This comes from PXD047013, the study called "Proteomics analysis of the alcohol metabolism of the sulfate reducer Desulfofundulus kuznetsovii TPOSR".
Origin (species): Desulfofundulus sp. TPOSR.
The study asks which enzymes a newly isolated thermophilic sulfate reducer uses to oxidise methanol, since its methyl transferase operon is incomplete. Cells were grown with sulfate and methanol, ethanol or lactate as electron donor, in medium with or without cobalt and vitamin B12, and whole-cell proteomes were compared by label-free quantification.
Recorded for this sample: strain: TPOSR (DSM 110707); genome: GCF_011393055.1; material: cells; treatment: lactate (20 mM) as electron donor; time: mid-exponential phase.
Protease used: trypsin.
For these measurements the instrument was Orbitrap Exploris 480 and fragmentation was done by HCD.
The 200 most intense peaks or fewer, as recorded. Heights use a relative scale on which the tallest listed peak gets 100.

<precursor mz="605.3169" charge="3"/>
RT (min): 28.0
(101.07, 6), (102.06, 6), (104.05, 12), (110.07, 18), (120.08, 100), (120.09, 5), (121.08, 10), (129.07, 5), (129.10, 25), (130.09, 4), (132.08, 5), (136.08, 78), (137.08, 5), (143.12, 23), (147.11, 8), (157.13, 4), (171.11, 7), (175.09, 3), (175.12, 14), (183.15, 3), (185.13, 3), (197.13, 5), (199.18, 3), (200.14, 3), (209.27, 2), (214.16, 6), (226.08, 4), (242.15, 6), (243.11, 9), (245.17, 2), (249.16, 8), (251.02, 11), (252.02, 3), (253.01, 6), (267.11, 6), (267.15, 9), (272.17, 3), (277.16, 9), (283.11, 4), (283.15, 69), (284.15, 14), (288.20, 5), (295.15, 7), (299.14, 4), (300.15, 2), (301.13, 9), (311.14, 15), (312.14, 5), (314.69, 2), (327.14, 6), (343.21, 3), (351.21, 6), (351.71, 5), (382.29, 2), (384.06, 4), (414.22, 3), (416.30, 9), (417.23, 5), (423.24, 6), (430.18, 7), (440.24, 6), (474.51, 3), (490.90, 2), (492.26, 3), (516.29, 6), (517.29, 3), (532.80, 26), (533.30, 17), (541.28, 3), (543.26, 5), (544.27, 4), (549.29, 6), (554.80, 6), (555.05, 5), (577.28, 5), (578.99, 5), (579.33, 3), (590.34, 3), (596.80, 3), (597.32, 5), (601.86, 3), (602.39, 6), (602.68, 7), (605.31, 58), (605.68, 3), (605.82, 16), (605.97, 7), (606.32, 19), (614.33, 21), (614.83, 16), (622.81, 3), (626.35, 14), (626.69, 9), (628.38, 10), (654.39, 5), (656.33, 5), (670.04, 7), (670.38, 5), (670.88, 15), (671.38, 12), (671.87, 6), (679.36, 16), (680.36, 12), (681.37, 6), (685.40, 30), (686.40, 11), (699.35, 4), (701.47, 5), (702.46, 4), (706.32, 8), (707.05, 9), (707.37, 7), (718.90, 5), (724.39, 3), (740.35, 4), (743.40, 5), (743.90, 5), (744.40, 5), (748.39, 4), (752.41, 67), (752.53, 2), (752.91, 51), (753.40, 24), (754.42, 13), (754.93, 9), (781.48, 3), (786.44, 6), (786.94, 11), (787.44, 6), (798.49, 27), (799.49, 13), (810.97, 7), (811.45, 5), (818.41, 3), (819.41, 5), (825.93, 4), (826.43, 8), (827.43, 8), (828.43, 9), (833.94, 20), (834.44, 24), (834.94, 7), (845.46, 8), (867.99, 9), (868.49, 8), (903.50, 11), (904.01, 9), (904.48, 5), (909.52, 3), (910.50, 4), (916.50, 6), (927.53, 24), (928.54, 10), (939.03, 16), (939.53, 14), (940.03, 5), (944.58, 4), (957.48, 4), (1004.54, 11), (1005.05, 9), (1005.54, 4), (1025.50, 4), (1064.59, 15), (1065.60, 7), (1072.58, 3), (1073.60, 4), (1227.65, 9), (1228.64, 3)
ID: FYYLYHELGPDRIK, probability 0.99
Modifications: none
Monoisotopic mass: 1812.9199 Da
Error: +4.9 ppm
Bond coverage: 11 of 13
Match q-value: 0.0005
From protein: Heterodisulfide reductase (GFC01_12475, A0A6N7ISK2)
Peptide ends: one end was not made by the enzyme
Order not shown by the fragments: P10-D11, R12-I13
Peaks accounted for:
102.06,Imm-E
110.07,Imm-H
120.08,Imm-F
121.08,Imm-F isotope
129.10,y1-H2O
130.09,y1-NH3
136.08,Imm-Y
137.08,Imm-Y isotope
143.12,internal-LG-CO
147.11,y1
171.11,internal-LG
200.14,y3-NH3^2+
249.16,internal-YL-CO
267.11,internal-HE
277.16,internal-YL
283.15,a2
284.15,a2 isotope
299.14,internal-YY-CO
301.13,internal-YH
311.14,b2
312.14,b2 isotope
314.69,y5^2+
327.14,internal-YY
343.21,y6^2+
416.30,y3
430.18,internal-YHE
532.80,y9^2+
533.30,y9^2+ isotope
543.26,internal-LYHE
577.28,internal-YLYH
605.31,prec^3+
614.33,y10^2+
614.83,y10^2+ isotope
628.38,y5
670.88,y11^2+
671.38,y11^2+ isotope
671.87,y11^2+ 2nd isotope
685.40,y6
686.40,y6 isotope
743.40,y12-H2O^2+
743.90,y12-H2O^2+ isotope
744.40,y12-H2O^2+ 2nd isotope
752.41,y12^2+
752.91,y12^2+ isotope
753.40,y12^2+ 2nd isotope
798.49,y7
799.49,y7 isotope
833.94,y13^2+
834.44,y13^2+ isotope
834.94,y13^2+ 2nd isotope
909.52,y8-H2O
910.50,y8-NH3
927.53,y8
928.54,y8 isotope
1064.59,y9
1065.60,y9 isotope
1227.65,y10